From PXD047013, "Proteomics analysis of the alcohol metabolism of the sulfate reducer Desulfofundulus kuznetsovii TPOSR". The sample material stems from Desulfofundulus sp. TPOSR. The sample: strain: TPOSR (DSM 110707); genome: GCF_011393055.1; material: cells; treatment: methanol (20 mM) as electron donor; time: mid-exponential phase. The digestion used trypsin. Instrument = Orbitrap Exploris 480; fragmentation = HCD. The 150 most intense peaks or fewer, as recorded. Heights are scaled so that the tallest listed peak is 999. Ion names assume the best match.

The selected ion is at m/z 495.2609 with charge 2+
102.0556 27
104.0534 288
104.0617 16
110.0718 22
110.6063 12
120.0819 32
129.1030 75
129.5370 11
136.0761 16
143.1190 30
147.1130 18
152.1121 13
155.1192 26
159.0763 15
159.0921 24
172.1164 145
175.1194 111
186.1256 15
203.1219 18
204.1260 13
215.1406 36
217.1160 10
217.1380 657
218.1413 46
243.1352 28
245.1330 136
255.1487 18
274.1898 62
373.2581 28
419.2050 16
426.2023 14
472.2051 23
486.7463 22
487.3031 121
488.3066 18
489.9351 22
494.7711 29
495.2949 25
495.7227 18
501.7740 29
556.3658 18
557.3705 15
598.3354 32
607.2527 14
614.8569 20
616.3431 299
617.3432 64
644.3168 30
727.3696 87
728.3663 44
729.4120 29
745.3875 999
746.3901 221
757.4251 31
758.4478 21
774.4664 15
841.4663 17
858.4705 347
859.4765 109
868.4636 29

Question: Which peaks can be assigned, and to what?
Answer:
102.0556  imm. E
104.0534  imm. M
175.1194  y1
215.1406  LE-CO internal
217.1380  a2
218.1413  a2 isotope
243.1352  LE internal
245.1330  b2
274.1898  y2
373.2581  y3
472.2051  EENV internal
486.7463  prec-NH3^2+
487.3031  y4
488.3066  y4 isotope
598.3354  y5-H2O
616.3431  y5
617.3432  y5 isotope
727.3696  y6-H2O
728.3663  y6-H2O isotope
745.3875  y6
746.3901  y6 isotope
858.4705  y7
859.4765  y7 isotope

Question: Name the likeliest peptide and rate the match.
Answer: MLEENVVR
ID confidence: high, 99%
Also possible: none in contention

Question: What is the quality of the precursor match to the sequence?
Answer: Compared with the calculated m/z (495.2579), the error amounts to +6.1 ppm.

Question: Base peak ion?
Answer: m/z 745.3875 is assigned as y6, that is, the last 6 residues (EENVVR), charge 1+.

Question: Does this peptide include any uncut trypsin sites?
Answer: Count: 0.

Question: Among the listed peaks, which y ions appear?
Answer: y1, y2, y3, y4, y5, y6 and y7.